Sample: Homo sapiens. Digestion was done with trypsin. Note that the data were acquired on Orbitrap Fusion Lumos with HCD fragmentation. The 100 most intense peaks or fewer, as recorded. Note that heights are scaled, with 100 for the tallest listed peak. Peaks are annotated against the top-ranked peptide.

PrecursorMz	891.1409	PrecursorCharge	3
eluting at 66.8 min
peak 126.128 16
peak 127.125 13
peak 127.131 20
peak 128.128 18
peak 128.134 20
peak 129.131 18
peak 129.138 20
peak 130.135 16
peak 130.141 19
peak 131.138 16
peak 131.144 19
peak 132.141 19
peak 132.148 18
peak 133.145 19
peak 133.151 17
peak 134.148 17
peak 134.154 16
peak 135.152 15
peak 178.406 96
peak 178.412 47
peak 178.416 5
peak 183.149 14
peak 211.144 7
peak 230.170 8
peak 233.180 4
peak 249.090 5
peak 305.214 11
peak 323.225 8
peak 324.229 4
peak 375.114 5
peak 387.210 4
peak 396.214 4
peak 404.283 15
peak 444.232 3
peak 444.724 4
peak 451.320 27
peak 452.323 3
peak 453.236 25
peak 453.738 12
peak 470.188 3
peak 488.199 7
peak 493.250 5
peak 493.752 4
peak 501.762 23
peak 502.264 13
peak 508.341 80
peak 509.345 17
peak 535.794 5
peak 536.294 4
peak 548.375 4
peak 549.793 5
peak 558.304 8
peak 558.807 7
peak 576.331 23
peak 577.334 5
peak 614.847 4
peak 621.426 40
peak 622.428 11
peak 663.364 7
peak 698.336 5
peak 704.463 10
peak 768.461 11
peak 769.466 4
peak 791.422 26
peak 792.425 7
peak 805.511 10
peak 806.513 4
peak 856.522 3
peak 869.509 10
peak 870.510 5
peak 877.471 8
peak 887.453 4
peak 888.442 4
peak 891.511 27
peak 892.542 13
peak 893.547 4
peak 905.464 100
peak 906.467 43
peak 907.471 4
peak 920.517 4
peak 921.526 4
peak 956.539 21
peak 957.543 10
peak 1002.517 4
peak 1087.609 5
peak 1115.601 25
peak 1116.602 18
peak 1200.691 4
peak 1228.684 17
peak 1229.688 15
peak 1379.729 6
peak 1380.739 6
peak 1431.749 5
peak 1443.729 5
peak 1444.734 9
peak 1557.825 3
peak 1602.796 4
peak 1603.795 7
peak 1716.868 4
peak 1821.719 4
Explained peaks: b6 (905.46), y2 (508.34), b6+i (906.47), y3 (621.43), y1 (451.32), b5 (791.42), b8 (1115.60), b3 (576.33), y6 (956.54), reporter ion (129.14), reporter ion (128.13), reporter ion (127.13), reporter ion (130.14), reporter ion (132.14), reporter ion (133.15), reporter ion (131.14), reporter ion (128.13), b8+i (1116.60), reporter ion (129.13), reporter ion (132.15), reporter ion (134.15), y2+i (509.35), b9 (1228.68), reporter ion (133.15), reporter ion (130.14), reporter ion (126.13), reporter ion (134.15), reporter ion (131.14), b1 (404.28), reporter ion (135.15), b9+i (1229.69), int PL-CO (183.15), reporter ion (127.13), y6-CH4SO (892.54), y4 (768.46), tag ion (305.21), y3+i (622.43), y4-CH4SO (704.46), y5 (869.51), y5-CH4SO (805.51), y6+i (957.54), a6 (877.47), b5+i (792.43), b4 (663.36), int PL (211.14), b13+i (1603.80), y11-CH4SO (1379.73), y11-CH4SO+i (1380.74), y5+i (870.51), y11 (1443.73), a8 (1087.61), int SDGD (375.11), int TM(+15.99) (249.09), b3+i (577.33), y4+i (769.47), b6+2i (907.47), b13 (1602.80), b6-NH3 (888.44), b7 (1002.52), y5-CH4SO+i (806.51), y6-CH4SO+i (893.55), int PLL (324.23), a9 (1200.69), b6-H2O (887.45), y1+i (452.32)
Candidates, best first:
  (+304.21)-VGDSQNPLLSDGDLSTM(+15.99)IGK(+304.21): near certain
Formula: C101[13C]14H193N25[15N]4O40S
Calculated mass: 2670.4031 Da
Precursor error: -0.8 ppm
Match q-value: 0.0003
Protein: Transcription initiation factor IIB (GTF2B, Q00403)
Species: Homo sapiens
Observed mass: 2670.401 Da